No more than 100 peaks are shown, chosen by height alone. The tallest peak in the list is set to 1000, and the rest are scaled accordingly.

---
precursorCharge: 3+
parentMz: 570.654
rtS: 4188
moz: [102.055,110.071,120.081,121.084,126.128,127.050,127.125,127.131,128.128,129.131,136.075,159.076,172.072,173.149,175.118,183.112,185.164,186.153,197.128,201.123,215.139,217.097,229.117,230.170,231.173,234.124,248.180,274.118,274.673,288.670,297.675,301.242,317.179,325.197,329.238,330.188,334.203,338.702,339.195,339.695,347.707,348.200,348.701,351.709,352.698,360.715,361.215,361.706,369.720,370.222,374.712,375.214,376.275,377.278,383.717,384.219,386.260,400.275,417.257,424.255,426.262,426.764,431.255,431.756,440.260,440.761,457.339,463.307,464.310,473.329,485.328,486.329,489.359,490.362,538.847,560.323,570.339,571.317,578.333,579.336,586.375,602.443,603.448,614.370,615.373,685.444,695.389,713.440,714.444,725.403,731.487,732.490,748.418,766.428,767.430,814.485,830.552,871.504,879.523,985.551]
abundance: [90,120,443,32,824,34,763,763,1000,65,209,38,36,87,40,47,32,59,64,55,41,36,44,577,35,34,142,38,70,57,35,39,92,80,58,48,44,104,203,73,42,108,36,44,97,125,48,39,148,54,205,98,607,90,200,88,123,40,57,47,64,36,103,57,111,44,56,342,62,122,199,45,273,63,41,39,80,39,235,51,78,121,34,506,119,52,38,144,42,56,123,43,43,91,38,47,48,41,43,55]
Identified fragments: 376.275 y1 +K[+229.1629], 463.307 y2 +S, 578.333 y3 +D, 725.403 y4 +F, 329.238 b1 +[+229.1629]-V, 386.260 b2 +G, 485.328 b3 +V, 614.370 b4 +E, 713.440 b5 +V, 814.485 b6 +T, 871.504 b7 +G, 985.551 b8 +N, 560.323 y3-H2O, 301.242 a1, 586.375 a4, 685.444 a5, 102.055 imm. E, 120.081 imm. F, 230.170 tag ion, 126.128 reporter ion, 127.125 reporter ion, 127.131 reporter ion, 128.128 reporter ion, 129.131 reporter ion, 121.084 imm. F iso1, 231.173 tag ion iso1, 377.278 y1 iso1, 464.310 y2 iso1, 486.329 b3 iso1, 579.336 y3 iso1, 615.373 b4 iso1, 714.444 b5 iso1
First choice: [+229.1629]-VGVEVTGNFDSK[+229.1629]
Confidence: confident, 99%
Modifications: a TMT 6/10/11-plex tag on the N-terminus and a TMT 6/10/11-plex tag on K12; Chemical formula: C70[13C]8H126N16[15N]2O24; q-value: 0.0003; Protein match: Complement component C9 (C9, Q3MHN2); Location: 396-407; Observed mass: 1708.940 Da; Residues the ladder does not order: none

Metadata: The origin of the sample is Bos taurus. Conditions of this sample: strain: Holstein; material: blood plasma. Digestion protease: trypsin. Data acquired on Q Exactive Plus.